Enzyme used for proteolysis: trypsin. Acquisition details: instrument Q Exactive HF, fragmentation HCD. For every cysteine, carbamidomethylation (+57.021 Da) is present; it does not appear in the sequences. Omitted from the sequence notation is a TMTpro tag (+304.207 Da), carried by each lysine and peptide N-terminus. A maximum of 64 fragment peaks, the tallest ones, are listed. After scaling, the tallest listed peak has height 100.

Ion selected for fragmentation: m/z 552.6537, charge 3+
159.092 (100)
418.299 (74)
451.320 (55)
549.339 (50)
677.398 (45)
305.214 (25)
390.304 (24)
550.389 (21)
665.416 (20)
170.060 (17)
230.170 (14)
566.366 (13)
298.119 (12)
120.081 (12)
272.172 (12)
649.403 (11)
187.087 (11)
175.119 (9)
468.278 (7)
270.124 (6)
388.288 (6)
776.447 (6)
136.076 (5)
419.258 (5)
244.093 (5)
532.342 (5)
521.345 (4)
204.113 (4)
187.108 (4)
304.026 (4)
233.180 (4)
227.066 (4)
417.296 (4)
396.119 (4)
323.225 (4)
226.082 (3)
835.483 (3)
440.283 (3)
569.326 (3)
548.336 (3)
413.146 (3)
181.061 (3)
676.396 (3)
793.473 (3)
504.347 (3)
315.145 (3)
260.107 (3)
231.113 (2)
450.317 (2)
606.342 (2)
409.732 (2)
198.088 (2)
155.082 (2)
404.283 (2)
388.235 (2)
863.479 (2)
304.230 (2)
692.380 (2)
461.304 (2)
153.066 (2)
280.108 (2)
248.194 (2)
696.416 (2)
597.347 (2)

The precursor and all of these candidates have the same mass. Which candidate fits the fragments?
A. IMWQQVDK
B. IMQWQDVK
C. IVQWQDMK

B, sequence IMQWQDVK. b and y ion matches: 6 for A, 8 for B and 2 for C.

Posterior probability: 99%
Assigned peaks:
ion	m/z
y1	451.32
y2	550.39
y3	665.42
y4	793.47
b1	418.30
b2	549.34
b3	677.40
b4	863.48
y4-NH3	776.45
y4-H2O++	388.24
a1	390.30
a2	521.35
a3	649.40
a4	835.48
internal QD	244.09
internal MQ	260.11
internal QW	315.15
Imm-W	159.09
tag ion	305.21